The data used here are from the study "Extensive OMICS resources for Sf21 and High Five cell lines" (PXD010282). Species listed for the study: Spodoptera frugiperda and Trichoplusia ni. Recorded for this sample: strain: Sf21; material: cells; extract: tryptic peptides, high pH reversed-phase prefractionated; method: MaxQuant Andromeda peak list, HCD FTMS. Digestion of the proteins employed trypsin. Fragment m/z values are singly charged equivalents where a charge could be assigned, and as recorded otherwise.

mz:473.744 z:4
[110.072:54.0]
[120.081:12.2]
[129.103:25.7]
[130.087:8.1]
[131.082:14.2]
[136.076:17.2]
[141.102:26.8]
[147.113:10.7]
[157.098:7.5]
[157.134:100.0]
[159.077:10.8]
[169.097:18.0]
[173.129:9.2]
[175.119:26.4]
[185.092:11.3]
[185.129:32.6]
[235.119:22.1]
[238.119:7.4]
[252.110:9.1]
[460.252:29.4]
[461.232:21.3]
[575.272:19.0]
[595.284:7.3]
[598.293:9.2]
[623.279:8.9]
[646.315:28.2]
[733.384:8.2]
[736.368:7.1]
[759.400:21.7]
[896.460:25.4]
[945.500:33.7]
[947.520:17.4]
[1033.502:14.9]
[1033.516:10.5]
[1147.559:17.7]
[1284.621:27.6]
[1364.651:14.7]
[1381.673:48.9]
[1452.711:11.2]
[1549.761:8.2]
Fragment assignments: {"175.119": "y1 +R", "460.252": "y4 +GVE", "646.315": "y6 +AD", "759.400": "y7 +L", "896.460": "y8 +H", "1033.516": "y9 +H", "1147.559": "y10 +N", "1284.621": "y11 +H", "1381.673": "y12 +P", "461.232": "y12^3", "1452.711": "y13 +A", "1549.761": "y14 +P", "185.129": "b2 +AL", "1364.651": "y12-17", "736.368": "b15-18^2", "157.134": "a2", "129.103": "int. GV-28", "131.082": "int. AS-28", "141.102": "int. PA-28", "157.098": "int. GV", "159.077": "int. AS", "169.097": "int. PA", "185.092": "int. SP", "235.119": "int. PH", "252.110": "int. HN", "623.279": "int. PHNHH", "110.072": "immonium H"}
Likeliest peptide: ALASPAPHNHHLADGVER (almost certain)
Elemental formula: C81H126N28O25 | Calculated mass: 1890.9449 Da | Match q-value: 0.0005 | Order taken from the database: A1-L2, A3-S4, A13-D14, G15-E17